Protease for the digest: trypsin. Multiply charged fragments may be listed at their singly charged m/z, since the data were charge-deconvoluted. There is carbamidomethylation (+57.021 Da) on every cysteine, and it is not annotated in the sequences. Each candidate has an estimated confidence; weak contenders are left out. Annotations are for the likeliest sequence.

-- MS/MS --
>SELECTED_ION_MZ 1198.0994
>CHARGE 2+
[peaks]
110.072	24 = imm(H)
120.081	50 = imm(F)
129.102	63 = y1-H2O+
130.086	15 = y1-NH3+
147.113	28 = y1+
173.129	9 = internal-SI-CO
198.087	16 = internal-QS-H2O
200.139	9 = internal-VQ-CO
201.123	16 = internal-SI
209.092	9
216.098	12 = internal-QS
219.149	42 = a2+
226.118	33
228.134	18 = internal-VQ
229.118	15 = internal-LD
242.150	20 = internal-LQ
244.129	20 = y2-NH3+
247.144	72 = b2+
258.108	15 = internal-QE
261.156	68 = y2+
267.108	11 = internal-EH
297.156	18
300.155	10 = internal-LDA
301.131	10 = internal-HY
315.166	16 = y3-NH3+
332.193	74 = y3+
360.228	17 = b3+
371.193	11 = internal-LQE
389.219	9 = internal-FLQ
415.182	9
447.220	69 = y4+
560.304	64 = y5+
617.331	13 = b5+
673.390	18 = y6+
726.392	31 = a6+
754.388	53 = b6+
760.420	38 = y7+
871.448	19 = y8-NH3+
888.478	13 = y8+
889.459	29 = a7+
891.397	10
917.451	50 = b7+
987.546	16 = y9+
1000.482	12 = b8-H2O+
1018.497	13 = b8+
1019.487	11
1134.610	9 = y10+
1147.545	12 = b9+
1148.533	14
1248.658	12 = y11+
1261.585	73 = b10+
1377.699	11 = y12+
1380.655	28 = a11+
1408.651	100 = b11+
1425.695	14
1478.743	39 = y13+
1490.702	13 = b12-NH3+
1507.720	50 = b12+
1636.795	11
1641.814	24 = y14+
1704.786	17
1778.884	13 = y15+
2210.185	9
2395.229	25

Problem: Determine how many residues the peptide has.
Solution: 20 residues.

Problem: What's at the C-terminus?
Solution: That is lysine (K).

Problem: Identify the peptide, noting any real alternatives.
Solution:
- VFLQEHYTENFVQSILDANK: 99%

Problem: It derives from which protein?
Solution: phosphoglucomutase (alpha-D-glucose-1,6-bisphosphate-dependent) (LOC118271607, A0A9R0D7T3, Spodoptera frugiperda), residues 28 to 47 (shared; other genes: 1).

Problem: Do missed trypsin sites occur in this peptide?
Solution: Zero missed sites.